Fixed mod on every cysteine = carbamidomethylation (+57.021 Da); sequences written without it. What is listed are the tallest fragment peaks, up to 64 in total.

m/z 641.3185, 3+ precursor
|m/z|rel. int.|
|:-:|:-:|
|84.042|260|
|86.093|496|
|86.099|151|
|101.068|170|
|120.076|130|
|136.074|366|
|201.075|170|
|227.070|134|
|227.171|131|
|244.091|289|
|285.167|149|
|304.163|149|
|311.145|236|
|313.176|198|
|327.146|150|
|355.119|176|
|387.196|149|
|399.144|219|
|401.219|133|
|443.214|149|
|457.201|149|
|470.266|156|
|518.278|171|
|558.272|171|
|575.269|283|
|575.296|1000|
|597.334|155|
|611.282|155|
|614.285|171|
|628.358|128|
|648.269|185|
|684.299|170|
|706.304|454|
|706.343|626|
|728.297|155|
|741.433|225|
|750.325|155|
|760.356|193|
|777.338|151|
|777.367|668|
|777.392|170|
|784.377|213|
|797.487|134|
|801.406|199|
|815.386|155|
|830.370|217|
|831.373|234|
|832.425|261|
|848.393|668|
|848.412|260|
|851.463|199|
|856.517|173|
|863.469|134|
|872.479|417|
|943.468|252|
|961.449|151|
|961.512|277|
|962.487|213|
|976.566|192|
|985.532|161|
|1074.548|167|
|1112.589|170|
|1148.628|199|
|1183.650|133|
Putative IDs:
#1 EDQFQLSLLAAMGNTQR 99%
Molecular formula: C81H132N24O28S
Matched intensity: 40%
Cleavages seen: 8 of 16
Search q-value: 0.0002
Protein's organism: Homo sapiens
Labelled peaks:
mz,ion
86.099,imm(L/I)
227.070,b2-H2O
285.167,y2-H2O
355.119,b3-H2O
387.196,y3-NH3
518.278,y4
558.272,y5-NH3
575.296,y5
648.269,b5
706.343,y6
760.356,y7-NH3
777.367,y7
830.370,b7-H2O
831.373,y8-NH3
848.393,b7
848.412,y8
943.468,b8-H2O
961.449,b8
961.512,y9
1074.548,b9

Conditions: Derived from Homo sapiens. Recorded for this sample: strain: 414C2 induced pluripotent stem cell line; material: cells. The sample was digested using trypsin. Data were collected on TripleTOF 5600.